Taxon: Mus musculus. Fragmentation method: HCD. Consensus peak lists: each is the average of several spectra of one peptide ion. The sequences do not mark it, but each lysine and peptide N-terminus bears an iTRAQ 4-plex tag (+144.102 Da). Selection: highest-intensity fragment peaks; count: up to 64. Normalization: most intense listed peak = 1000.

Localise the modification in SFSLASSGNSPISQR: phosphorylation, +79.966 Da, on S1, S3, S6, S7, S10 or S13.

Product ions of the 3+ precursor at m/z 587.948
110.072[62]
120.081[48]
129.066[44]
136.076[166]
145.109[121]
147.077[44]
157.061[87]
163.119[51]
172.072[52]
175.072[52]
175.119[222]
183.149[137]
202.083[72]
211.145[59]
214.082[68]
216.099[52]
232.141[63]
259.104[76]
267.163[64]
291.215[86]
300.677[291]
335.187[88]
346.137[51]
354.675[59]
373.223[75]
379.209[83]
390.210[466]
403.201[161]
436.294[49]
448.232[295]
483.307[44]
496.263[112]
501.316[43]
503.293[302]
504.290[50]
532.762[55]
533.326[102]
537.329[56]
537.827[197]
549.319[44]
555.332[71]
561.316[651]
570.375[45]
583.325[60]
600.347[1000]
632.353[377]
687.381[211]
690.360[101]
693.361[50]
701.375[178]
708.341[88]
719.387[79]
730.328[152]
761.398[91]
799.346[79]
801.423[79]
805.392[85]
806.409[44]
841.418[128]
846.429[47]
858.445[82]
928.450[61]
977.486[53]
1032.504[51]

It is S3, and not S1, that fits b1 at 232.141 and b2 at 379.209. b5 at 730.328 and y10 at 1032.504 can be explained by S3 but not by S6. The site that agrees with b5 at 730.328 and y10 at 1032.504 is S3 and not S7. The modification lies on S3, hence SFS[Phospho]LASSGNSPISQR.

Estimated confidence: very high
Explained peaks:
* 175.119 = y1
* 390.210 = y3
* 503.293 = y4
* 600.347 = y5
* 300.677 = y5++
* 687.381 = y6
* 801.423 = y7
* 858.445 = y8
* 1032.504 = y10
* 232.141 = b1
* 379.209 = b2
* 730.328 = b5
* 583.325 = y5-NH3
* 335.187 = y6-H2O++
* 841.418 = y8-NH3
* 928.450 = y9-NH3
* 448.232 = b3-H3PO4
* 561.316 = b4-H3PO4
* 632.353 = b5-H3PO4
* 719.387 = b6-H3PO4
* 799.346 = b6-H2O
* 806.409 = b7-H3PO4
* 977.486 = b9-H3PO4
* 147.077 = internal-SS-CO
* 157.061 = internal-SS-H2O
* 172.072 = internal-GN
* 175.072 = internal-SS
* 183.149 = internal-PI-CO
* 202.083 = internal-NS
* 211.145 = internal-PI
* 216.099 = internal-SQ
* 259.104 = internal-SGN
* 346.137 = internal-SSGN
* 120.081 = F immonium
* 145.109 = intact tag
* 504.290 = y4 13C